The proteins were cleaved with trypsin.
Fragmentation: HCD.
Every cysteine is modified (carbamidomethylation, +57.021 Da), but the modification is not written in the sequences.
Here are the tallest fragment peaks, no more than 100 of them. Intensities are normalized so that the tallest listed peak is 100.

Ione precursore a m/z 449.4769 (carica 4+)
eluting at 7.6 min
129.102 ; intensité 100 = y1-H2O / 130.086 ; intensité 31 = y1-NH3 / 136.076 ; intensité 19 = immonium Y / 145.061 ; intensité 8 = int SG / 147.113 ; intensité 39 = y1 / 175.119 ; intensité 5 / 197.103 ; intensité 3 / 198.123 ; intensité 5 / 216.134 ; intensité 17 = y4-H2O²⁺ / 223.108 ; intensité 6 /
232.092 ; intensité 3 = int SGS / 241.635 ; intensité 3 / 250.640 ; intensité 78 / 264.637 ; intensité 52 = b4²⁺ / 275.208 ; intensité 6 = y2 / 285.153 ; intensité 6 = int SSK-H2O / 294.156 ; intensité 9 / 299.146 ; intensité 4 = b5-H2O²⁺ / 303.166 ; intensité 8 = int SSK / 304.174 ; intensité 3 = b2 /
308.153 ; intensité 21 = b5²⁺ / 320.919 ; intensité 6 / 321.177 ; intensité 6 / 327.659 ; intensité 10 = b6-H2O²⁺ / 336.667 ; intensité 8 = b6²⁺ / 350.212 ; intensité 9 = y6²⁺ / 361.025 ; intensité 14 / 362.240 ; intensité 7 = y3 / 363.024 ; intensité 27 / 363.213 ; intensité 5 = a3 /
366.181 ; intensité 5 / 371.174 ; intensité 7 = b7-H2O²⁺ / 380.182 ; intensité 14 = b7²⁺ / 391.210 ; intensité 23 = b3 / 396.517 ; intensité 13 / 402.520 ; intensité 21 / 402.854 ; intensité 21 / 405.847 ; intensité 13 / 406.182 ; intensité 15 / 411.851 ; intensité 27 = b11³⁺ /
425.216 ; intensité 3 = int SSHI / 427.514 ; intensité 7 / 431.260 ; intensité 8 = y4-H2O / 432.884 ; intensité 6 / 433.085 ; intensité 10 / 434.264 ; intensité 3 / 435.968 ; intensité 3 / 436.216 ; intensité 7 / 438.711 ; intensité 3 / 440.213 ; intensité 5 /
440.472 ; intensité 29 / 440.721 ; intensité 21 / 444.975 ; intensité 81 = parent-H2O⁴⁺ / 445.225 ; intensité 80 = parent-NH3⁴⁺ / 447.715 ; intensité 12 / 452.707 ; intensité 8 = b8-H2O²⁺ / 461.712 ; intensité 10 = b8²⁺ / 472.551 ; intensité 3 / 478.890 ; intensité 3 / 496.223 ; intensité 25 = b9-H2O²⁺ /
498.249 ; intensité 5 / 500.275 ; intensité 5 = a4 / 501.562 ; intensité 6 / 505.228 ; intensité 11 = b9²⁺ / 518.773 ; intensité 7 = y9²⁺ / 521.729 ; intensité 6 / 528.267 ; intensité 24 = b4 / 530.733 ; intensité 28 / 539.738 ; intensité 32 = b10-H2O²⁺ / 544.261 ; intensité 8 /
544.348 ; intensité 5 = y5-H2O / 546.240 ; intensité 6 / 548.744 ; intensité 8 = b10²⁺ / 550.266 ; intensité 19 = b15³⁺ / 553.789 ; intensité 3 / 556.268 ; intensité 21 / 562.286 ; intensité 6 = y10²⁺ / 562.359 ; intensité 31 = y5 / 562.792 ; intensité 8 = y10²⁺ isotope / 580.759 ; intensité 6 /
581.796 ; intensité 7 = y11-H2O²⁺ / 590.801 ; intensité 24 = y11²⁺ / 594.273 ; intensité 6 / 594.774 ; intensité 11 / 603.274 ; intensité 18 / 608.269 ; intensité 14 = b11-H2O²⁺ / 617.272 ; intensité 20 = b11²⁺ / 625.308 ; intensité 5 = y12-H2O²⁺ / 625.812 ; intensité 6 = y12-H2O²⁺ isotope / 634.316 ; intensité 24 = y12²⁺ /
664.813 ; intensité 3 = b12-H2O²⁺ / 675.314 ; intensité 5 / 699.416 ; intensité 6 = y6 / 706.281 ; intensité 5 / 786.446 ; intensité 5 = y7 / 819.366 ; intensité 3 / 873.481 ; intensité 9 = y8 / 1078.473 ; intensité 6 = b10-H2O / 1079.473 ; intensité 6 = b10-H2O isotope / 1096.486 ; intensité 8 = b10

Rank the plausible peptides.
RFSHSGSYSSHISSKK [confident]

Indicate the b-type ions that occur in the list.
b2, b3, b4, b5, b6, b7, b8, b9, b10, b11 and b15.

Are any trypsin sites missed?
missed=2; after R1 and K15.

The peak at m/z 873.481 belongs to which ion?
The identity of the m/z 873.481 peak is y8: the last 8 residues (SSHISSKK), charge 1+.

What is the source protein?
Zinc finger E-box-binding homeobox 1 (ZEB1, P37275), residues 276 to 291; it is shared, with other genes numbering 1.